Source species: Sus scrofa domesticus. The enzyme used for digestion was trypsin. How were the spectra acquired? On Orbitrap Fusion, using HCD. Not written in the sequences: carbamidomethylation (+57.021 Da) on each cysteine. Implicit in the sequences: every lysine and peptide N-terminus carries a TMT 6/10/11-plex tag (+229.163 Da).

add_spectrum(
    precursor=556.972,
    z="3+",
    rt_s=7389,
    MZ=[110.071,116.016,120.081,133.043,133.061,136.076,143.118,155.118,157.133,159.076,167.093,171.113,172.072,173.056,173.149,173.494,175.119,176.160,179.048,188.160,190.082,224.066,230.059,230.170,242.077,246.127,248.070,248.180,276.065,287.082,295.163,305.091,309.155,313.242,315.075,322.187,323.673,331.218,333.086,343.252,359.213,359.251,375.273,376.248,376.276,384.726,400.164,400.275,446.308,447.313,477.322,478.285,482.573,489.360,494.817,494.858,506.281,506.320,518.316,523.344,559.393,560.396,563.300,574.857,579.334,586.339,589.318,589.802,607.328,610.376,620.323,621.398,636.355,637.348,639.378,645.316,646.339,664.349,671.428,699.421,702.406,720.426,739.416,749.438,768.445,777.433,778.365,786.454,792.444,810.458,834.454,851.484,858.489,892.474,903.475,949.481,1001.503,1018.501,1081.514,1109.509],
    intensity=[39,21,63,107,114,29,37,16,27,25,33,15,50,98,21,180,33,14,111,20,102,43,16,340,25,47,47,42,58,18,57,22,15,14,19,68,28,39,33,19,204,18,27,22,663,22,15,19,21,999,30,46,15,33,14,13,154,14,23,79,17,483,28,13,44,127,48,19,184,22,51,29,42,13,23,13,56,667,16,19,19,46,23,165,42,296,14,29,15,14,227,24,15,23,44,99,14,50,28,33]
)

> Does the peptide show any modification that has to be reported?
Reportable modification: yes; deamidation on N7.

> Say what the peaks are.
| m/z | ion |
|---|---|
| 120.081 | F immonium |
| 133.043 | C(cam) immonium |
| 143.118 | int GL-CO |
| 159.076 | int TG |
| 171.113 | int GL |
| 173.056 | int GN[Deamidated] |
| 230.170 | whole tag |
| 248.070 | int N[Deamidated]C-CO |
| 276.065 | int N[Deamidated]C |
| 331.218 | a_1 |
| 333.086 | int GN[Deamidated]C |
| 359.213 | b_1 |
| 359.251 | y_1-NH3 |
| 376.276 | y_1 |
| 447.313 | y_2 |
| 478.285 | a_2 |
| 506.281 | b_2 |
| 560.396 | y_3 |
| 579.334 | a_3 |
| 589.318 | b_3-H2O |
| 607.328 | b_3 |
| 636.355 | a_4 |
| 646.339 | b_4-H2O |
| 664.349 | b_4 |
| 720.426 | y_4 |
| 749.438 | a_5 |
| 777.433 | b_5 |
| 834.454 | b_6 |
| 892.474 | y_6 |
| 949.481 | b_7 |
| 1081.514 | a_8 |
| 1109.509 | b_8 |

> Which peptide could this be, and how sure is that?
EFTGLGN[Deamidated]CLAK
Reliability: 99%

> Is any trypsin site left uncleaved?
Count: 0.

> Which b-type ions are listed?
b1, b2, b3, b4, b5, b6, b7 and b8.